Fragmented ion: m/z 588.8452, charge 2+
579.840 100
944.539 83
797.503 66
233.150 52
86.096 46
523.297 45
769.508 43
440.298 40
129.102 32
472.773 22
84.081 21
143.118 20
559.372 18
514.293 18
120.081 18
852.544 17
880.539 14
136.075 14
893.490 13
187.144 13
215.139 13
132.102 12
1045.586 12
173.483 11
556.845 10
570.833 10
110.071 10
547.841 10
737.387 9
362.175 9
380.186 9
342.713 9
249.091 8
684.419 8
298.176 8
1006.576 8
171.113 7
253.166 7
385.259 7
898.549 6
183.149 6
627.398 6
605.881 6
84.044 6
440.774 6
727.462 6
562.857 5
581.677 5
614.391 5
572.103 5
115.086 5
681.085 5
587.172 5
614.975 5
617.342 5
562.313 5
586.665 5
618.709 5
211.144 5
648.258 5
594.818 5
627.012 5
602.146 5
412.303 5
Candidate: GLIRFPLM[Oxidation]TI
Estimated confidence: 99%
Formula: C55H93N13O13S | Calculated mass: 1175.6737 Da | Mass error: +1.9 ppm | Matched intensity: 71% | From protein: BTB/POZ domain-containing protein 2 (BTBD2, Q9BX70) | Order taken from the database: G1-L2, F5-P6
Marked peaks: {"86.096": "imm. L/I", "120.081": "imm. F", "132.102": "y(1)", "143.118": "a(2)", "171.113": "b(2)", "183.149": "int. PL-CO", "211.144": "int. PL", "215.139": "y(2)-H2O", "233.150": "y(2)", "249.091": "int. M[Oxidation]T", "342.713": "b(6)(2+)", "362.175": "y(3)-H2O", "380.186": "y(3)", "412.303": "a(4)", "440.298": "b(4)", "472.773": "b(8)(2+)", "514.293": "b(9)-H2O(2+)", "523.297": "b(9)(2+)", "556.845": "parent-CH4SO(2+)", "579.840": "parent-H2O(2+)", "684.419": "b(6)", "737.387": "y(6)", "769.508": "a(7)", "797.503": "b(7)", "880.539": "b(8)-CH4SO", "893.490": "y(7)", "944.539": "b(8)", "1006.576": "y(8)", "1045.586": "b(9)"}

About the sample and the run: Organism of origin: Homo sapiens. The sample: run type: fraction series; strain: SK-N-MC expressing HLA-A*02:01; material: cells; health: Ewing sarcoma; treatment: interferon gamma; dose: 100 IU/mL; time: 24 h; extract: HLA class I peptides (bb7.2 immunoprecipitation); fraction: 9. A protease was not used on the sample before the peptides were measured. Spectra from Orbitrap Fusion, fragmentation method HCD.